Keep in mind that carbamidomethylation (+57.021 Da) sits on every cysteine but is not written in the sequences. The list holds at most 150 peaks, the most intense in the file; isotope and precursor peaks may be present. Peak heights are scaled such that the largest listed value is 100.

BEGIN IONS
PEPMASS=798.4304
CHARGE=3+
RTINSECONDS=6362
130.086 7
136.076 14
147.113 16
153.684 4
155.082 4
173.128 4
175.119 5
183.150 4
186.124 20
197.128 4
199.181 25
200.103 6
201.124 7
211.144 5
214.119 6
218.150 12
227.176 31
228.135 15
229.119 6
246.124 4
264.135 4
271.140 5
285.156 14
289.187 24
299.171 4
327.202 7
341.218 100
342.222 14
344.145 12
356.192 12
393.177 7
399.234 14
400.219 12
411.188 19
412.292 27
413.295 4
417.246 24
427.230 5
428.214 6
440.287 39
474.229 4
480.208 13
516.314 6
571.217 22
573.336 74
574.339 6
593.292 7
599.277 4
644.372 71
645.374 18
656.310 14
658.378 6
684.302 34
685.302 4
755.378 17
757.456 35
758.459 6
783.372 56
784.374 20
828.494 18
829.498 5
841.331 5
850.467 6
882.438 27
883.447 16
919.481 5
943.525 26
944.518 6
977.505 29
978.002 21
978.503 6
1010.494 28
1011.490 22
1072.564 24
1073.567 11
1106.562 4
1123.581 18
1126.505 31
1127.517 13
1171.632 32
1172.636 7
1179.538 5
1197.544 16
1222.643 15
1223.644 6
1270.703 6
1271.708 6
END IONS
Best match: ILNVPPSECIVVEDALAGVQAAK 0.99
Precursor mass error: +0.9 ppm
Assigned peaks: 130.09 = y1-NH3, 147.11 = y1, 186.12 = int. NV-CO, 197.13 = int. VP, 199.18 = a2, 200.10 = int. QA, 201.12 = y2-NH3, 214.12 = int. NV, 218.15 = y2, 227.18 = b2, 228.14 = int. LN, 229.12 = int. VE, 271.14 = int. QAA, 285.16 = int. GVQ, 289.19 = y3, 299.17 = int. VQA, 327.20 = int. LNV, 341.22 = b3, 342.22 = b3 iso1, 344.15 = int. VED, 356.19 = int. AGVQ, 399.23 = y4-H2O, 400.22 = y4-NH3, 411.19 = int. PPSE, 412.29 = a4, 413.30 = a4 iso1, 417.25 = y4, 440.29 = b4, 516.31 = y5, 571.22 = int. PPSEC, 573.34 = y6, 574.34 = y6 iso1, 644.37 = y7, 645.37 = y7 iso1, 684.30 = int. PPSECI, 685.30 = int. PPSECI iso1, 757.46 = y8, 758.46 = y8 iso1, 828.49 = y9, 829.50 = y9 iso1, 850.47 = b8, 943.53 = y10, 977.51 = y19 2+, 978.00 = y19 2+ iso1, 978.50 = y19 2+ iso2, 1010.49 = b9, 1011.49 = b9 iso1, 1072.56 = y11, 1073.57 = y11 iso1, 1106.56 = b10-NH3, 1123.58 = b10, 1171.63 = y12, 1172.64 = y12 iso1, 1222.64 = b11, 1223.64 = b11 iso1, 1270.70 = y13, 1271.71 = y13 iso1

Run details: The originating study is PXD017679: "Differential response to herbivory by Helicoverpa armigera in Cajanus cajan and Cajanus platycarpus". This sample is of Cajanus cajan origin. The peptides come from proteins digested with trypsin. The spectra were recorded on Q Exactive HF.